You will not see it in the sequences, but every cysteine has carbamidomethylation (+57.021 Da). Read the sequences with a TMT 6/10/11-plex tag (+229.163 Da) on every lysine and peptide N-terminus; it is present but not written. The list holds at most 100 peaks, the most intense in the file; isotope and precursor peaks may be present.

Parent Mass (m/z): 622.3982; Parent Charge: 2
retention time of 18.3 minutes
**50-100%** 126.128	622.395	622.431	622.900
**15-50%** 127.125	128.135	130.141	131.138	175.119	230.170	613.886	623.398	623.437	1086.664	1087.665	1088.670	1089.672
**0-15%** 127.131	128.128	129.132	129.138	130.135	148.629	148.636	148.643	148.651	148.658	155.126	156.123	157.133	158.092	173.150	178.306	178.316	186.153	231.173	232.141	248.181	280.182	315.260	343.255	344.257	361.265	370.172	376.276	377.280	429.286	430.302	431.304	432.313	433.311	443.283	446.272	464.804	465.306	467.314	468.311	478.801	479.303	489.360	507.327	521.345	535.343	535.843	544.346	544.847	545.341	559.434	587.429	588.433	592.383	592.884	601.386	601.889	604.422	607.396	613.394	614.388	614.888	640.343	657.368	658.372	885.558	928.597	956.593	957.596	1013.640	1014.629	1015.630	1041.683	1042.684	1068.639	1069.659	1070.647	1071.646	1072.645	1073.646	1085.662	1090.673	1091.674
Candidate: KPNSALR, 0.95
Modifications: only the fixed ones; Calculated monoisotopic mass: 1242.7814 Da; Share of listed intensity explained: 45%; Bonds covered: 5 of 6; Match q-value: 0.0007; Neutral mass: 1242.782 Da
Peak identities:
126.128 tag reporter
127.125 tag reporter
127.131 tag reporter
128.128 tag reporter
128.135 tag reporter
129.132 tag reporter
129.138 tag reporter
130.135 tag reporter
130.141 tag reporter
131.138 tag reporter
158.092 y1-NH3
175.119 y1
230.170 whole tag
231.173 whole tag M+1
370.172 int(PNSA)
443.283 b4 2+
446.272 y4
478.801 b5 2+
479.303 b5 2+ M+1
535.343 b6 2+
535.843 b6 2+ M+1
559.434 a1
587.429 b1
588.433 b1 M+1
613.394 p-H2O 2+
613.886 p-NH3 2+
614.388 p-NH3 2+ M+1
614.888 p-NH3 2+ M+2
622.395 p 2+
640.343 y6-NH3
657.368 y6
658.372 y6 M+1
885.558 b4
928.597 a5
956.593 b5
957.596 b5 M+1

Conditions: organism=Arabidopsis thaliana. Sample conditions: strain: Col-4; material: seedlings; genotype: wild type; medium: half-strength Murashige and Skoog, 1% sucrose, agar; fraction: 5. Peptides were generated by digestion with trypsin. Fragmentation by HCD; spectra measured on Orbitrap Fusion Lumos.